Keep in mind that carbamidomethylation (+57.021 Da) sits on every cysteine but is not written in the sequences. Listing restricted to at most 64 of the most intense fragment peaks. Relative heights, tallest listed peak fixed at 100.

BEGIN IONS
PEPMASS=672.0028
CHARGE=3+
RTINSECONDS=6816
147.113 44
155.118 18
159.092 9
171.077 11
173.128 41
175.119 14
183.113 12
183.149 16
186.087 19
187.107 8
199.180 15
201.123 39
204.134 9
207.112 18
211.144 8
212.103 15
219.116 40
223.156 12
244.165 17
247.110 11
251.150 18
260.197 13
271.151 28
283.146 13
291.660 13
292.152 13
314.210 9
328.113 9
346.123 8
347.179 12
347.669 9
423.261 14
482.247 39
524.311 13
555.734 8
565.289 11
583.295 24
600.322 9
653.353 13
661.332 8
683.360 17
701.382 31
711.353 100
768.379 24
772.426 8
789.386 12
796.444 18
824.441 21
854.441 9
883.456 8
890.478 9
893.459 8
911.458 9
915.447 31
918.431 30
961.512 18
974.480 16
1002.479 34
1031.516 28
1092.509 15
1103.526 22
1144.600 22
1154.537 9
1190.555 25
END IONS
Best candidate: RNPNTQLSTSFDETYIK - very strong
PTMs: none; Formula: C87H136N24O31; Monoisotopic mass: 2012.9803 Da; Error: +3.1 ppm; Intensity explained: 57%; Cleavages seen: 14 of 16; Protein: Neuronal tyrosine-phosphorylated phosphoinositide-3-kinase adapter 2 (NYAP2, Q9P242); Species: Homo sapiens
Matched peaks: b6 711.353, y1 147.113, int LS-CO 173.128, int LS 201.123, b4 482.247, y8 1002.479, y7 915.447, b2 271.151, y10 1190.555, b5 583.295, y6 768.379, y9 1103.526, b7 824.441, a7 796.444, a6 683.360, int NP 212.103, y3 423.261, y4 524.311, y2 260.197, b5-H2O++ 283.146, y5 653.353, b5++ 292.152, b6-H2O++ 347.179, int LS-H2O 183.113, b5-H2O 565.289, b6-NH3++ 347.669, int DET-H2O 328.113, int DET 346.123, b8-H2O 893.459

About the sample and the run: Sample source (organism): Homo sapiens. Experimental condition: material: cell line; strain: OVKATE. The proteins were cleaved with trypsin. Precursor fragmentation: HCD.